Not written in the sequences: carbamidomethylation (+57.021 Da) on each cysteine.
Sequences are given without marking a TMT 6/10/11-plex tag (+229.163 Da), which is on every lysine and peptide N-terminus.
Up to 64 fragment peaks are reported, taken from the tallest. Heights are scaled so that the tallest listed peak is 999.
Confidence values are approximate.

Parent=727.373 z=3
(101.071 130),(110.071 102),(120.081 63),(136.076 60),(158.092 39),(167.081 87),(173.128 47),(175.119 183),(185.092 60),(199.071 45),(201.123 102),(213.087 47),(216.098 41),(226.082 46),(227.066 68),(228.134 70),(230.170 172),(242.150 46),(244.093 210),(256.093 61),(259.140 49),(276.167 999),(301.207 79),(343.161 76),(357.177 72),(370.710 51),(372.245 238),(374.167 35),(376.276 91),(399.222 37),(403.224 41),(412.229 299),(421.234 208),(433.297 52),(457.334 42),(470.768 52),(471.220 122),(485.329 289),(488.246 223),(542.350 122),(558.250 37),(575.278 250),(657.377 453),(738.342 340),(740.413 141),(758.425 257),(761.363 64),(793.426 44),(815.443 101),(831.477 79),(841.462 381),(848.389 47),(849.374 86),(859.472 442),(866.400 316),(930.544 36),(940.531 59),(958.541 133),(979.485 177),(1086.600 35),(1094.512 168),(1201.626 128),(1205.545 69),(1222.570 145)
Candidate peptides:
1. AAIGDTTVQDIQYSPDTR 0.99
PTMs: only the fixed ones
Theoretical neutral mass: 2179.0960 Da
Explained intensity: 84%
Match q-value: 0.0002
Measured neutral mass: 2179.097 Da
Order not shown by the fragments: P15-D16
Ion assignments: 101.071 = imm Q | 136.076 = imm Y | 158.092 = y1-NH3 | 167.081 = internal SP-H2O | 173.128 = internal TV-CO | 175.119 = y1 | 185.092 = internal SP | 201.123 = internal TV | 213.087 = internal PD | 216.098 = internal QD-CO | 228.134 = internal VQ | 230.170 = intact tag | 242.150 = internal IQ | 244.093 = internal QD | 259.140 = y2-NH3 | 276.167 = y2 | 301.207 = b1 | 343.161 = internal VQD | 357.177 = internal QDI | 372.245 = b2 | 374.167 = y3-NH3 | 457.334 = a3 | 471.220 = y4-NH3 | 485.329 = b3 | 488.246 = y4 | 542.350 = b4 | 558.250 = y5-NH3 | 575.278 = y5 | 657.377 = b5 | 738.342 = y6 | 740.413 = b6-H2O | 758.425 = b6 | 831.477 = a7 | 841.462 = b7-H2O | 848.389 = y15++ | 849.374 = y7-NH3 | 859.472 = b7 | 866.400 = y7 | 930.544 = a8 | 940.531 = b8-H2O | 958.541 = b8 | 979.485 = y8 | 1086.600 = b9 | 1094.512 = y9 | 1201.626 = b10 | 1205.545 = y10-NH3 | 1222.570 = y10

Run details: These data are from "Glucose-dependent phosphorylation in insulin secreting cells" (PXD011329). Source organism: Rattus norvegicus. Sample conditions: strain: INS-1E; material: cell lysate; medium: Krebs-Ringer bicarbonate HEPES buffer; extract: TiO2 phosphopeptide-enriched; multiplexed conditions: high glucose 16.7 mM and low glucose 2.5 mM at 5, 30 and 60 min. Cleavage enzyme: trypsin. The instrument used was LTQ Orbitrap Elite.